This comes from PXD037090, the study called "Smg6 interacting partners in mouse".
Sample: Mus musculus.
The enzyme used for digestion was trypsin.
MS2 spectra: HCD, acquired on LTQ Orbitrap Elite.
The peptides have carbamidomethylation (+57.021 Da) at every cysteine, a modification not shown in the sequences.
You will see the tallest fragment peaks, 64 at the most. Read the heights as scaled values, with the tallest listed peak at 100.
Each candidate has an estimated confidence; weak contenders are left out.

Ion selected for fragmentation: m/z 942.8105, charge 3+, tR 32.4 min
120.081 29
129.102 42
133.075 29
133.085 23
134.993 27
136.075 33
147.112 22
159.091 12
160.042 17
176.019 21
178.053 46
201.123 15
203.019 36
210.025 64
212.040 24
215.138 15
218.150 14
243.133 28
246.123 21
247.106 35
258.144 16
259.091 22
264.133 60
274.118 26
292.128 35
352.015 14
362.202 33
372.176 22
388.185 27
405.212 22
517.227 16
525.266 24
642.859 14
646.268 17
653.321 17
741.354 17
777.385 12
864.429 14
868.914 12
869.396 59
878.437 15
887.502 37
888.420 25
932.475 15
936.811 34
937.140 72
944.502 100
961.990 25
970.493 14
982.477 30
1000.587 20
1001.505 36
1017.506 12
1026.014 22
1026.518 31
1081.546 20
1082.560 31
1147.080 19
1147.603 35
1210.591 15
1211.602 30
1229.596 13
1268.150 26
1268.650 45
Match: QYLEELQSVQRELEVLSEQYSQK
Probability: 99%
Modified residues: none; Theoretical neutral mass: 2825.4083 Da; Precursor mass error: +0.5 ppm; Organism: Mus musculus; Measured neutral mass: 2825.410 Da
Assignments: 147.112 = y1 +K, 362.202 = y3 +SQ, 525.266 = y4 +Y, 653.321 = y5 +Q, 869.396 = y7 +SE, 982.477 = y8 +L, 1081.546 = y9 +V, 1210.591 = y10 +E, 961.990 = y16++, 1026.014 = y17++ +Q, 1082.560 = y18++ +L, 1147.080 = y19++ +E, 1211.602 = y20++ +E, 1268.150 = y21++ +L, 292.128 = b2 +QY, 405.212 = b3 +L, 129.102 = y1-H2O, 258.144 = y2-NH3, 1017.506 = y17-NH3++, 274.118 = b2-H2O, 388.185 = b3-NH3, 517.227 = b4-NH3, 646.268 = b5-NH3, 864.429 = b14-H2O++, 264.133 = a2, 936.811 = p-H2O+++, 201.123 = internal-LS, 215.138 = internal-LE-CO, 243.133 = internal-LE, 259.091 = internal-EE, 372.176 = internal-LEE, 136.075 = imm(Y), 937.140 = p-H2O+++ 13C, 1026.518 = y17++ 13C, 1268.650 = y21++ 13C